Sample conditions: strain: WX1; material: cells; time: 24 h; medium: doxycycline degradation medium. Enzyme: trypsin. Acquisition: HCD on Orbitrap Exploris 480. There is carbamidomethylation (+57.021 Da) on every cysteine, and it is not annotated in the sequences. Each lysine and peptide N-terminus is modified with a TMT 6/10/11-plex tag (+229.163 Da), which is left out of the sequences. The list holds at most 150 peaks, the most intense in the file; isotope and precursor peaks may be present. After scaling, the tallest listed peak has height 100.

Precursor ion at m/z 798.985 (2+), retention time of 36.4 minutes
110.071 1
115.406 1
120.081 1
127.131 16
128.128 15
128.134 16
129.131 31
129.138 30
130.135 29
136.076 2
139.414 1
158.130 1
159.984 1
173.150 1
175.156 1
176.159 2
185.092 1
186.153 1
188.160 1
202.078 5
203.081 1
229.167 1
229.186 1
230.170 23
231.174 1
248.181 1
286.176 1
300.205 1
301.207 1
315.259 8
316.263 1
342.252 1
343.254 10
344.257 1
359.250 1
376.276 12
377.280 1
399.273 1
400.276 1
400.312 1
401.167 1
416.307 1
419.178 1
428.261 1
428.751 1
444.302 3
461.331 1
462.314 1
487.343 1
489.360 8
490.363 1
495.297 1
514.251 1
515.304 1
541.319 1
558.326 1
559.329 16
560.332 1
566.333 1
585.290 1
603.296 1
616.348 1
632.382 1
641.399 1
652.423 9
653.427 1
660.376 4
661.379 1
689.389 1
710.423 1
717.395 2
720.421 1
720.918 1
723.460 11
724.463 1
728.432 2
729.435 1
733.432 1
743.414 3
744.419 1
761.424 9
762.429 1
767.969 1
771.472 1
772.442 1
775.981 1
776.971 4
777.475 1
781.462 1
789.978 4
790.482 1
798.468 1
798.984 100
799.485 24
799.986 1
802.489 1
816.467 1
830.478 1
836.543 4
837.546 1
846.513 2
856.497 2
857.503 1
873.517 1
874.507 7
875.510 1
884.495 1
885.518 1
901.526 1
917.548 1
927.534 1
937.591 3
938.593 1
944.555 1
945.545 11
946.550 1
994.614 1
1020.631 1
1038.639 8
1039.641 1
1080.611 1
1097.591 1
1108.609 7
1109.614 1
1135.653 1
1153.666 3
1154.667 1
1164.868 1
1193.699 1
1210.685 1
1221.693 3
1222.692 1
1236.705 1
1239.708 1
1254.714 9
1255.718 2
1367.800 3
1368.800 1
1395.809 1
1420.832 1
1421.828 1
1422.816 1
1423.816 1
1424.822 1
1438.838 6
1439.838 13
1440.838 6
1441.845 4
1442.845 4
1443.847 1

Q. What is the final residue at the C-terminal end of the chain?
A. Lysine (K).

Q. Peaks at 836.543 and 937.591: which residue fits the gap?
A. Taking the difference yields 101.048, in agreement with threonine (T), residue mass 101.048.

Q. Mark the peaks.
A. reporter ion = 127.131 | reporter ion = 128.128 | reporter ion = 128.134 | reporter ion = 129.131 | reporter ion = 129.138 | reporter ion = 130.135 | Imm-Y = 136.076 | tag ion = 230.170 | tag ion+i = 231.174 | int TIA = 286.176 | a1 = 315.259 | a1+i = 316.263 | b1 = 343.254 | b1+i = 344.257 | y1-NH3 = 359.250 | y1 = 376.276 | y1+i = 377.280 | a2 = 416.307 | int TDTT = 419.178 | b2 = 444.302 | y2 = 489.360 | y2+i = 490.363 | b3-H2O = 541.319 | b3 = 559.329 | b3+i = 560.332 | a4 = 632.382 | y3 = 652.423 | y3+i = 653.427 | b4 = 660.376 | b4+i = 661.379 | y4 = 723.460 | y4+i = 724.463 | a5 = 733.432 | b5-H2O = 743.414 | b5-H2O+i = 744.419 | b5 = 761.424 | b5+i = 762.429 | parent-H2O(2+) = 789.978 | parent-H2O(2+)+i = 790.482 | parent(2+) = 798.984 | parent(2+)+i = 799.485 | parent(2+)+2i = 799.986 | y5 = 836.543 | y5+i = 837.546 | a6 = 846.513 | b6-H2O = 856.497 | b6-H2O+i = 857.503 | b6 = 874.507 | b6+i = 875.510 | a7 = 917.548 | b7-H2O = 927.534 | y6 = 937.591 | y6+i = 938.593 | b7 = 945.545 | b7+i = 946.550 | y7-H2O = 1020.631 | y7 = 1038.639 | y7+i = 1039.641 | a8 = 1080.611 | b8 = 1108.609 | b8+i = 1109.614 | y8-H2O = 1135.653 | y8 = 1153.666 | y8+i = 1154.667 | a9 = 1193.699 | b9 = 1221.693 | b9+i = 1222.692 | y9-H2O = 1236.705 | y9 = 1254.714 | y9+i = 1255.718

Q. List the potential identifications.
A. ITDTTIAYLK (prob. 0.99)

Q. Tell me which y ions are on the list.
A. y1, y2, y3, y4, y5, y6, y7, y8 and y9.